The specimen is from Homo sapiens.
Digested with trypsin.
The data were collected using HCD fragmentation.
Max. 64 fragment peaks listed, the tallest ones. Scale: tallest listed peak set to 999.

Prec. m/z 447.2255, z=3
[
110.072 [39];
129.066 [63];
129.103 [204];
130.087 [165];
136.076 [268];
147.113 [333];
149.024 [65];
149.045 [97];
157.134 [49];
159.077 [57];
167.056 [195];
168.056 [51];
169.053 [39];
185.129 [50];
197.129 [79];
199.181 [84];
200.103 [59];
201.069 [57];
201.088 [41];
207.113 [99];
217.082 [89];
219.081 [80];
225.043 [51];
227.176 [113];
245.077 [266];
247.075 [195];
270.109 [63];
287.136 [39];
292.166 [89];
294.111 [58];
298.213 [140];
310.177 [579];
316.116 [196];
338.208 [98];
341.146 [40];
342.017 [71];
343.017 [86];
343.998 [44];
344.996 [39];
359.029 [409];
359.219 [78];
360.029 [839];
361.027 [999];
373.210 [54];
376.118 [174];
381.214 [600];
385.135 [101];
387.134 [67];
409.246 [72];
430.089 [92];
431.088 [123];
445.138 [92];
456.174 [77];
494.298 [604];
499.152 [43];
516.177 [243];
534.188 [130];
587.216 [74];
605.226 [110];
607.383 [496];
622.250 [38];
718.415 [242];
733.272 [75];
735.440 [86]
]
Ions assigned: y1 147.113 | y2 310.177 | y3 381.214 | y4 494.298 | y5 607.383 | y6 735.440 | b2 247.075 | b3 376.118 | b5 534.188 | b6 605.226 | y1-H2O 129.103 | y1-NH3 130.087 | y2-H2O 292.166 | y6-NH3 718.415 | b5-H2O 516.177 | b6-H2O 587.216 | a2 219.081 | int. LA-CO 157.134 | int. AS 159.077 | int. LA 185.129 | int. LL-CO 199.181 | int. AQ 200.103 | int. EA 201.088 | int. DE-CO 217.082 | int. LL 227.176 | int. DE 245.077 | int. SAQ 287.136 | int. LLA 298.213 | int. DEA 316.116 | imm. Y 136.076
Likeliest peptide: MDEASAQLLAYK
Probability: 99%
Cleavages seen: 9 of 11; Organism: Homo sapiens